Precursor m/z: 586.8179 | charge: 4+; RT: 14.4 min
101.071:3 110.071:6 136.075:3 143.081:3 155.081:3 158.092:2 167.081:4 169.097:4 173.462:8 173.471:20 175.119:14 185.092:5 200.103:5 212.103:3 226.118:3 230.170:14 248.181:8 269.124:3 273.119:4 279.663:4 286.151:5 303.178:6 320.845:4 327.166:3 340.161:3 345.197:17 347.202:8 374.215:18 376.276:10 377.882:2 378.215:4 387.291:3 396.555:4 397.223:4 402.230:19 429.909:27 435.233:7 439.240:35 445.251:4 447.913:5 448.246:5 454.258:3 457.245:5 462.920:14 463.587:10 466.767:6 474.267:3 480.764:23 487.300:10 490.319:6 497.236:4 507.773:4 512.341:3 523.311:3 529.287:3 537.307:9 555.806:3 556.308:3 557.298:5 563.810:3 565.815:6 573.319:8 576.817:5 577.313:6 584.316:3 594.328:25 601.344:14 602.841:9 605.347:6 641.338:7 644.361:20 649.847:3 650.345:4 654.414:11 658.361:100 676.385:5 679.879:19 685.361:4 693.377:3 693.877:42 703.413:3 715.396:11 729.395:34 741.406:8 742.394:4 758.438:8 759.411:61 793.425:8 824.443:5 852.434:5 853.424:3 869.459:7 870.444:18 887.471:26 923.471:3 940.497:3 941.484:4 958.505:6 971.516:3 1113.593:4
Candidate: (tmt)-N(deam)GRPAPHLGGQAAQTGNLAQR
Probability correct: 99%
Alternative assignments: none in contention
Mods: a TMT 6/10/11-plex tag on the N-terminus and deamidation on N1
Elemental formula: C95[13C]4H163N34[15N]O31
Monoisotopic mass: 2343.2359 Da
Bonds covered: 16 of 20
Species: Chaetomium thermophilum
Neutral mass: 2343.242 Da
Ion assignments: 101.071 = imm Q; 110.071 = imm H; 143.081 = internal-AA; 158.092 = y1-17; 169.097 = internal-PA; 175.119 = y1; 200.103 = internal-QA; 230.170 = intact tag; 273.119 = internal-TGN; 279.663 = b3^2+; 286.151 = y2-17; 303.178 = y2; 320.845 = b7^3+; 345.197 = b1; 374.215 = y3; 396.555 = b10^3+; 435.233 = y8-18^2+; 439.240 = b11^3+; 462.920 = b12^3+; 480.764 = b7^2+; 487.300 = y4; 529.287 = b14^3+; 537.307 = b8^2+; 557.298 = b9-17^2+; 565.815 = b9^2+; 573.319 = internal-PAPHLG; 584.316 = y5-17; 594.328 = b10^2+; 601.344 = y5; 641.338 = y6-17; 649.847 = b11-17^2+; 650.345 = b11-17^2+ isotope; 658.361 = y6; 685.361 = b12-17^2+; 693.877 = b12^2+; 729.395 = b13^2+; 741.406 = y7-18; 759.411 = y7; 793.425 = b14^2+; 869.459 = y8-18; 870.444 = y8-17; 887.471 = y8; 940.497 = y9-18; 941.484 = y9-17; 958.505 = y9; 1113.593 = b9-17

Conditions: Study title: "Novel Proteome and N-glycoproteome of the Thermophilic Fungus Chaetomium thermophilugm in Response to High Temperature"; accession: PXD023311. The origin of the sample is Thermochaetoides thermophila. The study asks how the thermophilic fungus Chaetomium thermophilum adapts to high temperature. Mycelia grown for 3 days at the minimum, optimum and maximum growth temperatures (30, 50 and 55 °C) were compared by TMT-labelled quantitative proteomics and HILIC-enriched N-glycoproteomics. Cleavage enzyme: trypsin. Instrument = Q Exactive Plus; fragmentation = HCD.